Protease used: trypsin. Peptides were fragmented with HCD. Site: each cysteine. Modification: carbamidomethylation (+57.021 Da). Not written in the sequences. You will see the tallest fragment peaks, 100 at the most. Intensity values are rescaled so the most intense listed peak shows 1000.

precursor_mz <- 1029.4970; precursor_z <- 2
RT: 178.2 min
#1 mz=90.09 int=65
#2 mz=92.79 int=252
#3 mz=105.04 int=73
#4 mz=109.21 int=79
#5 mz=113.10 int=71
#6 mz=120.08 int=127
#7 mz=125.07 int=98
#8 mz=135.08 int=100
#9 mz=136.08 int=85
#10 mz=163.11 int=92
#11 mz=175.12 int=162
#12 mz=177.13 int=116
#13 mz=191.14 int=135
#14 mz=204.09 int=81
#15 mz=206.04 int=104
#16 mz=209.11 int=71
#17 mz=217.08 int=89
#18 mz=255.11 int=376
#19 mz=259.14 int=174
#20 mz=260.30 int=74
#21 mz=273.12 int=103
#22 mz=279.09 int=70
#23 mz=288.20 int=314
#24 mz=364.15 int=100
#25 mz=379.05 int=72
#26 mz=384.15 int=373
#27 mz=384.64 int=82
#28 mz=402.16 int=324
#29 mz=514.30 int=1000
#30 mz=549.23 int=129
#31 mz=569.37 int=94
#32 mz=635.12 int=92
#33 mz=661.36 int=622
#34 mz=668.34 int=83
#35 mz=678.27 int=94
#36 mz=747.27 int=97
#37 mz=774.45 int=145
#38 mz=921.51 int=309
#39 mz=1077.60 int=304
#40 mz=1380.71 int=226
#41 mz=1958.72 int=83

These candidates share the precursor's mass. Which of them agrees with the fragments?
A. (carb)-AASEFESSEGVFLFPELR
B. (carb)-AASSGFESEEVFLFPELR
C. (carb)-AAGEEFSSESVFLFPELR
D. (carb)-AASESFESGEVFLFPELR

A, namely (carb)-AASEFESSEGVFLFPELR.

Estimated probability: 99%
Annotation: y1 at 175.12 | y2 at 288.20 | y4 at 514.30 | y5 at 661.36 | y6 at 774.45 | y7 at 921.51 | y9 at 1077.60 | y12 at 1380.71 | b3 at 273.12 | b4 at 402.16 | b5 at 549.23 | b6 at 678.27 | b3-H2O at 255.11 | b4-H2O at 384.15 | int. SE at 217.08 | int. SEF at 364.15 | imm F at 120.08